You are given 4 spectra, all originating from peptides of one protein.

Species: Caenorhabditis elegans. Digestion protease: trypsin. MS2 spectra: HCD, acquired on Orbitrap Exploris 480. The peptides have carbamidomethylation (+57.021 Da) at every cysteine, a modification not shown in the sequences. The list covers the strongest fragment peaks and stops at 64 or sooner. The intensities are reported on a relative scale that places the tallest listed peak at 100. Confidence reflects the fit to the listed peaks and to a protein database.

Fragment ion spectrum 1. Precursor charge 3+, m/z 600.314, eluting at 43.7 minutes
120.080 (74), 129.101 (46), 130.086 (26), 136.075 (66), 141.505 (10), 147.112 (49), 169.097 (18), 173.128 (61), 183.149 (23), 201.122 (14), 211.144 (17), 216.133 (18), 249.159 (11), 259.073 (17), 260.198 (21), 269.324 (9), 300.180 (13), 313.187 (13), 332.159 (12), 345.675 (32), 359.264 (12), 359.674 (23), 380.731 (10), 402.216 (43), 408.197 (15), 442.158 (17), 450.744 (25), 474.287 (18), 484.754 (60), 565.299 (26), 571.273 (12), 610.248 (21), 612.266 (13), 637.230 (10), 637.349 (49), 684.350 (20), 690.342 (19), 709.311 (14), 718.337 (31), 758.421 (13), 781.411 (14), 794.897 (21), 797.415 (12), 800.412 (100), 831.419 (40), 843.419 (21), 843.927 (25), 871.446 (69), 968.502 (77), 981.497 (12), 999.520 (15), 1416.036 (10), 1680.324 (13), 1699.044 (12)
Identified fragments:
800.412  y6
968.502  y8
120.080  imm F
871.446  y7
136.075  imm Y
484.754  y8^2+
637.349  y5
147.112  y1
129.101  y1-18
831.419  b7
718.337  int(PSKEEF)
130.086  y1-17
843.927  y14^2+ 13C
183.149  a2
843.419  y14^2+
794.897  y13^2+
260.198  y2
610.248  int(PAYYD)
684.350  b6
169.097  int(PA)
474.287  y4
216.133  int(SK)
442.158  int(YYD)
211.144  b2
999.520  b9
709.311  int(PAYYDV)
313.187  int(PSK)
332.159  int(PAY)
359.264  y3
981.497  b9-18
Top hit: LPSKEEFPAYYDVIK, probability 99%

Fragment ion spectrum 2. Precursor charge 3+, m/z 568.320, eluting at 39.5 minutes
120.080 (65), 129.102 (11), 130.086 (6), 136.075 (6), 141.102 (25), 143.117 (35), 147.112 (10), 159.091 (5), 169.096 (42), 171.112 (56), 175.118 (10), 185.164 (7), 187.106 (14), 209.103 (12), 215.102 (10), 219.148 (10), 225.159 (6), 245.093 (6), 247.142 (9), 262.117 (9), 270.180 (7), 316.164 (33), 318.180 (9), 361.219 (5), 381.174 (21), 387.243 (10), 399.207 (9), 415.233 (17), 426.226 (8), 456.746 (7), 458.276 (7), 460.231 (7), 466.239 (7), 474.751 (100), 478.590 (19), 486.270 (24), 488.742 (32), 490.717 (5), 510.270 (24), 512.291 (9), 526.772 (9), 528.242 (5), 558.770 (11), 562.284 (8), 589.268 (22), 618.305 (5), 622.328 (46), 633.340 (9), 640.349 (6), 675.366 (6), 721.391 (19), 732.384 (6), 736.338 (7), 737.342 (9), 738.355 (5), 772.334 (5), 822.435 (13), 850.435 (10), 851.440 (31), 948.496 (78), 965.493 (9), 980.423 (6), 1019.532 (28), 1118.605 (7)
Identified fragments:
474.751  y8^2+
948.496  y8
120.080  imm F
171.112  b2
169.096  int(PA)
143.117  a2
316.164  int(PAF)
851.440  y7
1019.532  y9
141.102  int(PA-28)
486.270  int(PAFVA)
510.270  y9^2+
721.391  b14^2+
478.590  y13^3+
415.233  int(VPAF)
219.148  int(FV-28)
175.118  y1
247.142  int(FV)
318.180  int(AFV)
512.291  y4
399.207  y3
633.340  y11^2+
426.226  y7^2+
466.239  y8-17^2+
270.180  b3
1118.605  y10
640.349  y5
Top hit: AVVPAFVAPPNQIHSR, probability 99%

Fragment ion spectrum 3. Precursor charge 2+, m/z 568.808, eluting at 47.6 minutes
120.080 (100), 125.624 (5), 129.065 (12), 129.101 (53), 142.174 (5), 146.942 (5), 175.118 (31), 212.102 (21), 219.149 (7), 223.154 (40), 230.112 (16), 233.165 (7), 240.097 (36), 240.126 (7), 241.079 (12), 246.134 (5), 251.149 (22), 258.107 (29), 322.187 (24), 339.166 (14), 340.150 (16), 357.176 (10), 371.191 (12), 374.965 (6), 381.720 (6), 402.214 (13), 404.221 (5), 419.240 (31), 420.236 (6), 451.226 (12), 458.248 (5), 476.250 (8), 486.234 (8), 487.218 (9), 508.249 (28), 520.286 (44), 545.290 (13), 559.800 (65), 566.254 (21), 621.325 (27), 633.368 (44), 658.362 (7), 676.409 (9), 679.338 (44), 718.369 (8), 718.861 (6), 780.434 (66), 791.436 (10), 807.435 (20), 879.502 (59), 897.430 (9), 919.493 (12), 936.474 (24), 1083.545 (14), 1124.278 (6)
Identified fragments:
120.080  imm F
780.434  y6
559.800  parent-18^2+
879.502  y7
633.368  y5
520.286  y4
240.097  b2-18
175.118  y1
419.240  y3
258.107  b2
322.187  y2
230.112  a2
340.150  b3-17
339.166  b3-18
402.214  y3-17
241.079  b2-17
357.176  b3
487.218  b4-17
486.234  b4-18
718.369  b6
381.720  y6-18^2+
Top hit: QEVFLTPFR, probability 99%

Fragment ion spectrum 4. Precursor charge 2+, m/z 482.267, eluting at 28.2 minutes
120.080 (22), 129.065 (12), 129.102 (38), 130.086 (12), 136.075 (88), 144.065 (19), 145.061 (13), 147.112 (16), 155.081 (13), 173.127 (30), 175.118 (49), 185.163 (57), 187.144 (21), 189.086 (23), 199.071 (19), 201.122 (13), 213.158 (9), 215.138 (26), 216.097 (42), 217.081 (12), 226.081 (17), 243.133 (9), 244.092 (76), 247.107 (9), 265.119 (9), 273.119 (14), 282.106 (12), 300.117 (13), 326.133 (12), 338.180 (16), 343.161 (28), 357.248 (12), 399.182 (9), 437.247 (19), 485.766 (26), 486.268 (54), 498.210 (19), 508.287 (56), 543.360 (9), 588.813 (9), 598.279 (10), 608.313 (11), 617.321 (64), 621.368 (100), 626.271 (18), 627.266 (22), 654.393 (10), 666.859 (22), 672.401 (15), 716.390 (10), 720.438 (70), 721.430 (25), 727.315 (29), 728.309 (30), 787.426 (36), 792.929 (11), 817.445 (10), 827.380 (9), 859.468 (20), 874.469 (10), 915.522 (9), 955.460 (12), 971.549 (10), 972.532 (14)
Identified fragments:
621.368  y5
136.075  imm Y
244.092  b2
720.438  y6
508.287  y4
175.118  y1
216.097  a2
343.161  b3
437.247  y3
226.081  b2-18
338.180  y2
326.133  b3-17
Top hit: NEVIAVYR, probability 99%

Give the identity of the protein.
Bromo domain-containing protein (pbrm-1, G5EEY5).